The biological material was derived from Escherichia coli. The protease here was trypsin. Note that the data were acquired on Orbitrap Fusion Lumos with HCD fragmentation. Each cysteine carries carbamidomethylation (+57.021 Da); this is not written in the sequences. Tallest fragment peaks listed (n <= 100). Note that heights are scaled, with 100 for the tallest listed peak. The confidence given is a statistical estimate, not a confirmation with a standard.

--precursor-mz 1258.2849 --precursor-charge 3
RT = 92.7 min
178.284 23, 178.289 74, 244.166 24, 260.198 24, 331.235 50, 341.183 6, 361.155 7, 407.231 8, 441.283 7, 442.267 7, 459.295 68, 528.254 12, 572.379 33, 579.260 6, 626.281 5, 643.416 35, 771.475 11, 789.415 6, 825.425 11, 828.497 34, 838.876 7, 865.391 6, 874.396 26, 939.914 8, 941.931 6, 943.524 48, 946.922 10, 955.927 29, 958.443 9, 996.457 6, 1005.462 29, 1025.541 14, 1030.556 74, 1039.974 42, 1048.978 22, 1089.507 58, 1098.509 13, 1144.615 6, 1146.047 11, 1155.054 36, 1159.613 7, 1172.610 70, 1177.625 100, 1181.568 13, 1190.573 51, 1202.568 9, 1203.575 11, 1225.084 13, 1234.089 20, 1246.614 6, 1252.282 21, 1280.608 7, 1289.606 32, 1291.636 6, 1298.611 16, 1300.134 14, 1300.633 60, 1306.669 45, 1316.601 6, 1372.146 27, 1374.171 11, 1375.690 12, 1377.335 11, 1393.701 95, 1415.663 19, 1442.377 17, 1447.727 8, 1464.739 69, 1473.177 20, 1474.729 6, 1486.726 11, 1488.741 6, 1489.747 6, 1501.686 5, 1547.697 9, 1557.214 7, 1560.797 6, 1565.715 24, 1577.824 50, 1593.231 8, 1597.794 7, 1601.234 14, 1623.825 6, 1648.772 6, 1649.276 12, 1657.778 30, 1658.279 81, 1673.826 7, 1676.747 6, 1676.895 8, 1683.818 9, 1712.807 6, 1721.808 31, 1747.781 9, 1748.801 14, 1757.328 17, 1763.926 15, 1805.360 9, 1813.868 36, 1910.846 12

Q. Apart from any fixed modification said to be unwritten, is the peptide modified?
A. Yes, the following: oxidation on M15.

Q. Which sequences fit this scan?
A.
* SLCAFGGLDAVTHAM(ox)EAYVSVLASEFSDGQALQALK (firm, 99%)

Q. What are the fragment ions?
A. y2 (260.198), y3 (331.235), b3 (361.155), y4-H2O (441.283), y4-NH3 (442.267), y4 (459.295), y5 (572.379), b5 (579.260), y6 (643.416), y7 (771.475), y15 2+ (789.415), y8 (828.497), b16 2+ (838.876), b17-H2O 2+ (865.391), b17 2+ (874.396), y9 (943.524), b18-H2O 2+ (946.922), b18 2+ (955.927), b19-H2O 2+ (996.457), b19 2+ (1005.462), y10 (1030.556), b20-H2O 2+ (1039.974), b20 2+ (1048.978), b21-H2O 2+ (1089.507), b21 2+ (1098.509), b22-H2O 2+ (1146.047), b22 2+ (1155.054), y11-H2O (1159.613), y11 (1177.625), b23-H2O 2+ (1181.568), b23 2+ (1190.573), b24-H2O 2+ (1225.084), b24 2+ (1234.089), prec-H2O 3+ (1252.282), b25-H2O 2+ (1289.606), b25 2+ (1298.611), y12 (1306.669), b26 2+ (1372.146), y13-H2O (1375.690), y13 (1393.701), b27 2+ (1415.663), y14 (1464.739), b28 2+ (1473.177), b29 2+ (1501.686), b15 (1547.697), b30-NH3 2+ (1557.214), y15-NH3 (1560.797), b30 2+ (1565.715), y15 (1577.824), y31 2+ (1597.794), b31 2+ (1601.234), b32-H2O 2+ (1648.772), b32-NH3 2+ (1649.276), b32 2+ (1657.778), b32 2+ iso1 (1658.279), b16 (1676.747), y16 (1676.895), b33-H2O 2+ (1712.807), b33 2+ (1721.808), b17 (1747.781), b34-NH3 2+ (1748.801), b34 2+ (1757.328), y17 (1763.926), b35-NH3 2+ (1805.360), b35 2+ (1813.868), b18 (1910.846)

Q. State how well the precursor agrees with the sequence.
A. With a calculated m/z of 1258.2781, the error comes to +5.4 ppm.

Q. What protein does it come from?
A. Bifunctional aldehyde-alcohol dehydrogenase AdhE (adhE, P0A9Q8), residues 645 to 680.

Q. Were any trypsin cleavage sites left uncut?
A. No.

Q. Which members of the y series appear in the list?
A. y2, y3, y4, y5, y6, y7, y8, y9, y10, y11, y12, y13, y14, y15, y16, y17 and y31.